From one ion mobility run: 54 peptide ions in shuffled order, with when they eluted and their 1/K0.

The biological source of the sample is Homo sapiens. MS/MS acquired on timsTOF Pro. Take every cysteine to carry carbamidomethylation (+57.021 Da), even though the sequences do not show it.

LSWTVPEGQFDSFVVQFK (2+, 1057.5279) RT 98.9 min; 1/K0 = 1.275
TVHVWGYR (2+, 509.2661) RT 35.9 min; 1/K0 = 0.807
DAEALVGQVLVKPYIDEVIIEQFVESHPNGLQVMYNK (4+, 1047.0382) RT 107.3 min; 1/K0 = 1.183
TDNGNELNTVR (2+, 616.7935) RT 24.8 min; 1/K0 = 0.911
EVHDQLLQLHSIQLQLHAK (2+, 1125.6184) RT 59.1 min; 1/K0 = 1.339
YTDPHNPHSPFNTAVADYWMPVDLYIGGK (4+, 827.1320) RT 91.0 min; 1/K0 = 0.945
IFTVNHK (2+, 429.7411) RT 17.5 min; 1/K0 = 0.785
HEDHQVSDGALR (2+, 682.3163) RT 14.6 min; 1/K0 = 0.951
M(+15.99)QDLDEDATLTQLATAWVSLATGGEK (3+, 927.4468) RT 110.9 min; 1/K0 = 1.140
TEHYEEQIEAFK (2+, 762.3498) RT 41.4 min; 1/K0 = 1.044
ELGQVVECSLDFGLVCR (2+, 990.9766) RT 86.1 min; 1/K0 = 1.175
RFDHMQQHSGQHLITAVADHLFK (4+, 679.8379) RT 53.1 min; 1/K0 = 0.955
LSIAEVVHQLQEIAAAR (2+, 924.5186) RT 104.0 min; 1/K0 = 1.230
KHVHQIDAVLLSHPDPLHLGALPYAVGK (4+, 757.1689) RT 66.7 min; 1/K0 = 0.969
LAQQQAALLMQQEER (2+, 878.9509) RT 49.9 min; 1/K0 = 1.107
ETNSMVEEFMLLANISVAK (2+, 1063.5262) RT 106.6 min; 1/K0 = 1.222
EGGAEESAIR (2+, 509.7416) RT 18.7 min; 1/K0 = 0.834
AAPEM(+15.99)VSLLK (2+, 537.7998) RT 44.8 min; 1/K0 = 0.894
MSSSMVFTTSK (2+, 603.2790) RT 40.1 min; 1/K0 = 0.920
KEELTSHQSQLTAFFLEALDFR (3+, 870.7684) RT 97.2 min; 1/K0 = 0.983
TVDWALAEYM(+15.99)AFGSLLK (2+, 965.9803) RT 104.1 min; 1/K0 = 1.175
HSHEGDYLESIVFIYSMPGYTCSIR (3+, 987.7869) RT 90.4 min; 1/K0 = 1.022
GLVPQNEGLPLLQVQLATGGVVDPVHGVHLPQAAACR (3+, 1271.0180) RT 93.4 min; 1/K0 = 1.207
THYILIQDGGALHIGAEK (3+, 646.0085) RT 54.2 min; 1/K0 = 0.950
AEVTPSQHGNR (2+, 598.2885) RT 0.1 min; 1/K0 = 0.864
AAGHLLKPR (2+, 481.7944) RT 4.1 min; 1/K0 = 0.875
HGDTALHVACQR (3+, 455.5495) RT 16.5 min; 1/K0 = 0.795
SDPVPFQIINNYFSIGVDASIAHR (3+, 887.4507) RT 103.3 min; 1/K0 = 1.110
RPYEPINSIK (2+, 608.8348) RT 29.4 min; 1/K0 = 0.957
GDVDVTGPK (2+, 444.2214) RT 21.8 min; 1/K0 = 0.788
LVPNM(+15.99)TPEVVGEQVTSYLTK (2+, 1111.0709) RT 78.1 min; 1/K0 = 1.254
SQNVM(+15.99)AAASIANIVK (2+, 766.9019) RT 56.0 min; 1/K0 = 1.042
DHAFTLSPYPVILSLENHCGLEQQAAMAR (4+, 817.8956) RT 89.4 min; 1/K0 = 1.047
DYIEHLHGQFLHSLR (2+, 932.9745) RT 52.5 min; 1/K0 = 1.167
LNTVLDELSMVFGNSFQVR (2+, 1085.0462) RT 109.6 min; 1/K0 = 1.227
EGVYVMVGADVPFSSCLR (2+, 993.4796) RT 84.3 min; 1/K0 = 1.208
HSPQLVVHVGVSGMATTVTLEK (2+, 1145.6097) RT 61.3 min; 1/K0 = 1.319
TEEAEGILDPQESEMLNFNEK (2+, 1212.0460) RT 76.3 min; 1/K0 = 1.277
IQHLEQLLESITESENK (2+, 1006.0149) RT 77.3 min; 1/K0 = 1.202
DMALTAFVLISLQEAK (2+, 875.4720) RT 107.0 min; 1/K0 = 1.207
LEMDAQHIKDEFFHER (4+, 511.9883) RT 58.8 min; 1/K0 = 0.822
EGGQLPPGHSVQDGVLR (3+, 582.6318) RT 38.7 min; 1/K0 = 0.819
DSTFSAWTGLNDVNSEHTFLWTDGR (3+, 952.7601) RT 90.2 min; 1/K0 = 1.024
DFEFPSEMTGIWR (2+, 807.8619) RT 91.6 min; 1/K0 = 1.041
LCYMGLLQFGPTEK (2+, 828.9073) RT 82.9 min; 1/K0 = 1.081
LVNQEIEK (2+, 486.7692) RT 23.6 min; 1/K0 = 0.874
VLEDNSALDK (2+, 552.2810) RT 29.3 min; 1/K0 = 0.892
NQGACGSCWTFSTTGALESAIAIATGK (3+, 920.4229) RT 103.9 min; 1/K0 = 1.138
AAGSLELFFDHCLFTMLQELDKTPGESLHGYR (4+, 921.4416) RT 105.6 min; 1/K0 = 1.106
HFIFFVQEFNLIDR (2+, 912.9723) RT 95.1 min; 1/K0 = 1.151
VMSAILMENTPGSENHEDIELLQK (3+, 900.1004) RT 70.2 min; 1/K0 = 1.007
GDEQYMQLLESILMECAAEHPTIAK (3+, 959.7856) RT 103.2 min; 1/K0 = 1.139
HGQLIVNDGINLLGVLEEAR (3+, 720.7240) RT 93.9 min; 1/K0 = 0.992
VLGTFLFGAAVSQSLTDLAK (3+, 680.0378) RT 104.9 min; 1/K0 = 1.000